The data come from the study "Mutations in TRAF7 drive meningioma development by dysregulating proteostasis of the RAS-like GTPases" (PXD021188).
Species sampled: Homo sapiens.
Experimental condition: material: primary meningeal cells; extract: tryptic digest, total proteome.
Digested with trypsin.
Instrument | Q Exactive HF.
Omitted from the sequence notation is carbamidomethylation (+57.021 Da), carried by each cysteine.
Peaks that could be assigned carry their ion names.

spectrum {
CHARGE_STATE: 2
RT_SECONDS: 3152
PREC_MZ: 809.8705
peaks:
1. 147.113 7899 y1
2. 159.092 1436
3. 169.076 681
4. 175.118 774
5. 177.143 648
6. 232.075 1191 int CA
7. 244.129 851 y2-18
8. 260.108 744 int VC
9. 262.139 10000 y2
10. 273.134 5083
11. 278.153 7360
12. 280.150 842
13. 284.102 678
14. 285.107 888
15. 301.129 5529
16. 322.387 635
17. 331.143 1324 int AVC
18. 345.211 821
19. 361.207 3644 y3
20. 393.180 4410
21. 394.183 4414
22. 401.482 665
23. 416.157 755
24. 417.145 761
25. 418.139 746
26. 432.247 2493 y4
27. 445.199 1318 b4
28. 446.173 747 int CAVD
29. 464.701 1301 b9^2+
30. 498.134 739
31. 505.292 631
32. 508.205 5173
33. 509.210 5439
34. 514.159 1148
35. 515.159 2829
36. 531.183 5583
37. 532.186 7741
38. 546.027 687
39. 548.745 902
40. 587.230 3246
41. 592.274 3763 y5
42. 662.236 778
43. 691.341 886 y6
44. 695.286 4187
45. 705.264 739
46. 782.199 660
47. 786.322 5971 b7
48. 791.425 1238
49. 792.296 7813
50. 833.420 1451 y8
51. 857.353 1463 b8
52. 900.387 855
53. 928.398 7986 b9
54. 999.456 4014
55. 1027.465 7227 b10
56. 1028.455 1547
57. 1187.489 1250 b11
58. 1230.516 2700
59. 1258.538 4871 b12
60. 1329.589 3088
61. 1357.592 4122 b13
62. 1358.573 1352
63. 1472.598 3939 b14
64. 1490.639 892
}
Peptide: ARGCPEDAAVCAVDK [very high]
Modified residues: only the fixed ones | Formula: C64H107N21O24S2 | Theoretical neutral mass: 1617.7239 Da | Precursor mass error: +1.6 ppm | Explained intensity: 42% | Protein match: Cation-independent mannose-6-phosphate receptor (IGF2R, P11717) | Order not fixed by the main ion series: A1-C4, P5-D7